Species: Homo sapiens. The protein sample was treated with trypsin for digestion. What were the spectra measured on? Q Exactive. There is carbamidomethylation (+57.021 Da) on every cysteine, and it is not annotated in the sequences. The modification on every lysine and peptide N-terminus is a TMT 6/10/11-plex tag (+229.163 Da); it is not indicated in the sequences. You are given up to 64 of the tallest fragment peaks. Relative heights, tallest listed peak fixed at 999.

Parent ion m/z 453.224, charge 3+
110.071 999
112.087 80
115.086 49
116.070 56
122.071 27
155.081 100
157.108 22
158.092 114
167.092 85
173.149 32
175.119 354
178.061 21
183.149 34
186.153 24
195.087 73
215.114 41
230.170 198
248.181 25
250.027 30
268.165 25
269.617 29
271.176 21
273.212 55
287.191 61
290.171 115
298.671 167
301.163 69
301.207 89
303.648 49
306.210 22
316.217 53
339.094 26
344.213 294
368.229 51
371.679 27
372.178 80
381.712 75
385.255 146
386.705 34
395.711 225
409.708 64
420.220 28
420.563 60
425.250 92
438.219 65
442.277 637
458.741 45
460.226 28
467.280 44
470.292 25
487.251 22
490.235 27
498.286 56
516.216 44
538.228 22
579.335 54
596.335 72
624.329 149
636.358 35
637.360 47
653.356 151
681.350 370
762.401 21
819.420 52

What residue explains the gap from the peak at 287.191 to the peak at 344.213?
The step is 57.022; glycine (G) has residue mass 57.021 and matches it.

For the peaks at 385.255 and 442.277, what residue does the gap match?
Between the peaks lies a gap of 57.022, matching glycine (G), for which the residue mass is 57.021.

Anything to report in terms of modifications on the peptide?
Modified: yes (phosphorylation on S5).

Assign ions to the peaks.
110.071 imm H; 442.277 y4; 681.350 b7-H3PO4; 175.119 y1; 344.213 b2; 230.170 intact tag; 624.329 b6-H3PO4; 385.255 y3; 290.171 y5^2; 158.092 y1-NH3; 155.081 internal GP; 425.250 y4-NH3; 167.092 internal GH-CO; 112.087 imm R-NH3; 195.087 internal GH; 438.219 b9-H3PO4^2; 409.708 b8-H3PO4^2; 287.191 b1; 420.563 p-H3PO4^3; 498.286 b4; 579.335 y5; 316.217 a2; 819.420 y9-H3PO4; 368.229 y3-NH3; 458.741 y10-H3PO4^2; 636.358 y6; 470.292 a4; 268.165 internal GPL; 487.251 y11-H3PO4^2; 157.108 y1-H2O; 762.401 y8-H3PO4; 271.176 y2-NH3

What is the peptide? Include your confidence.
GGPGS(ph)GGHGPLR (firm)

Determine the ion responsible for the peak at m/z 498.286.
m/z: 498.286 | Ion: b4 | Description: the first 4 residues (GGPG), charge 1+

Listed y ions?
y1, y3, y4, y5 and y6.

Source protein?
Zinc finger protein 687 (ZNF687, Q8N1G0), residues 1102 to 1113.